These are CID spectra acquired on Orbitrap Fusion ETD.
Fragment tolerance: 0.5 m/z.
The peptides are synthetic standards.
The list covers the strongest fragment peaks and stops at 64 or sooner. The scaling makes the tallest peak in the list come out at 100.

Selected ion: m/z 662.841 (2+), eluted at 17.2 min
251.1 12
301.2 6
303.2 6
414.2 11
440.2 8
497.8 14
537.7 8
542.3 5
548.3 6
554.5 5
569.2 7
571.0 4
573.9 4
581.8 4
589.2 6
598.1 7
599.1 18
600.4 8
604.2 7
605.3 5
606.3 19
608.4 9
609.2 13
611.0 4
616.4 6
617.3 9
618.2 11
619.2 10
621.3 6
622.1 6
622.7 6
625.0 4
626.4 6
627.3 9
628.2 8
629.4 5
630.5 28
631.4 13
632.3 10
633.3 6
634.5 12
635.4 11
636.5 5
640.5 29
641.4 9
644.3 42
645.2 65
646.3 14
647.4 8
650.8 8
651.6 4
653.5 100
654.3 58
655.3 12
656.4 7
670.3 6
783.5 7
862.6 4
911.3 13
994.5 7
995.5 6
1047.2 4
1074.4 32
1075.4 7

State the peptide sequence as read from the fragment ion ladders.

Precursor m/z 662.841, charge 2+, neutral mass 1323.667 Da.

y series read C-terminus first; origin at water plus a proton (19.018):
y2 303.2: +284.2 = a gap that fits F + H, or H + M(+15.99), or K/Q + R (order open)
y3 440.2: +137.0 = H
y4 569.2: +129.0 = E
y5 670.3: +101.1 = T
y6 783.5: +113.2 = L/I
y7 911.3: +127.8 = K/Q
y8 1074.4: +163.1 = Y
Remainder from the last y ion to MH+: 250.3 = a gap that fits H + L/I, or S + Y (order open)

The b ions, taken from the N-terminus, build up from a proton (1.007):
b2 251.1: +250.1 = a gap that fits H + L/I, or S + Y (order open)
b3 414.2: +163.1 = Y
b4 542.3: +128.1 = K/Q

What the steps support is [250.1 Da]Y(K/Q)LTEH[284.2 Da]; they leave the rest open. Any L could be I.

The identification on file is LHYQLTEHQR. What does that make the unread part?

250.1 = LH (calculated 250.143)
284.2 = QR (calculated 284.160)
The peptide's calculated mass is 1323.668 Da.

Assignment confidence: 0.99
Interpreted peaks: b2 = 251.1, y2 = 303.2, b3 = 414.2, y3 = 440.2, y8++ = 537.7, b4 = 542.3, y4 = 569.2, y9++ = 606.3, a5 = 627.3, parent-H2O++ = 653.5, y5 = 670.3, y6 = 783.5, y7 = 911.3, y8 = 1074.4, y8 isotope = 1075.4